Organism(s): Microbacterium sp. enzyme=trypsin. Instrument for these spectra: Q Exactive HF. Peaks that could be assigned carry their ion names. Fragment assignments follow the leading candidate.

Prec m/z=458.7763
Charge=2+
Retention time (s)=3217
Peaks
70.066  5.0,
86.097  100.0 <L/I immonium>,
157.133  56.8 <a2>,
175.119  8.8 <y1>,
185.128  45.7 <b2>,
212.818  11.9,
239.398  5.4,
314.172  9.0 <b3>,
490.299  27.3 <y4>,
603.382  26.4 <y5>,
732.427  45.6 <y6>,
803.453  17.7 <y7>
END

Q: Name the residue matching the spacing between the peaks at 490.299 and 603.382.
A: The step is 113.083; leucine or isoleucine (L/I) has residue mass 113.084 and matches it.

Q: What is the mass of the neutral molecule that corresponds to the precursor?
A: The m/z less the proton mass (1.00728), all multiplied by 2, is 915.538 Da.

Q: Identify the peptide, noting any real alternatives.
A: LAELTTLR
Estimated confidence: 99%